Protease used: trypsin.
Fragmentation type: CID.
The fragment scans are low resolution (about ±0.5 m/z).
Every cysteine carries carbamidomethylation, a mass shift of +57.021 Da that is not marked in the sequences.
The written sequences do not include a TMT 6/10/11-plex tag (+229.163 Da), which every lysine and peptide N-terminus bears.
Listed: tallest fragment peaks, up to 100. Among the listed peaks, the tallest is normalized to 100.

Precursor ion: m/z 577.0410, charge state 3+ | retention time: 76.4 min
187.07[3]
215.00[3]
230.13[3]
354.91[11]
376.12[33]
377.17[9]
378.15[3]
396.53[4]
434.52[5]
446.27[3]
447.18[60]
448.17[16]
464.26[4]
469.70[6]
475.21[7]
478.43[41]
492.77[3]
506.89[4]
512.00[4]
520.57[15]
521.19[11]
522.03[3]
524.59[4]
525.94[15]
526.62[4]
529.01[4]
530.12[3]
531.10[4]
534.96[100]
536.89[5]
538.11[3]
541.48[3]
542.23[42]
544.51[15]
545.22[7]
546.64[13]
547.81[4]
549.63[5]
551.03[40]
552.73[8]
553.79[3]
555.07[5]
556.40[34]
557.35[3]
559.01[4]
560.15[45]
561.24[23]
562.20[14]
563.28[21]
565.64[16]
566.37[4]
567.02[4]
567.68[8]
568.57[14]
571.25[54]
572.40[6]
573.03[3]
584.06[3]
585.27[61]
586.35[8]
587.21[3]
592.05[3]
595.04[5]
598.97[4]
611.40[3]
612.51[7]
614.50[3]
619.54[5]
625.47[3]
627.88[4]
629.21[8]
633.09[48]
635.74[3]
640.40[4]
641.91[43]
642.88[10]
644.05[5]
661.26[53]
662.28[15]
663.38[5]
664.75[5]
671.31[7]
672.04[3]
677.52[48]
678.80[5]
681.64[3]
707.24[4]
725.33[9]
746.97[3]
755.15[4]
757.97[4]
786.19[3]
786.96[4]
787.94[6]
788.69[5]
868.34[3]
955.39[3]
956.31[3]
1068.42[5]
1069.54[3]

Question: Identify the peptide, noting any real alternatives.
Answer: RIIAANSITLAK 99%

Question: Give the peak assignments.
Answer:
534.96 → b8++
585.27 → b9++
447.18 → y2
571.25 → parent-H2O+++
661.26 → y4
677.52 → b11++
560.15 → y3
641.91 → b10++
542.23 → y3-H2O
478.43 → b7++
376.12 → y1
448.17 → y2 iso1
662.28 → y4 iso1
525.94 → b8-H2O++
377.17 → y1 iso1
1068.42 → b8
955.39 → b7
1069.54 → b8 iso1
868.34 → b6

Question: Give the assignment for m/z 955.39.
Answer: That peak, m/z 955.39, is b7: the first 7 residues (RIIAANS), charge 1+.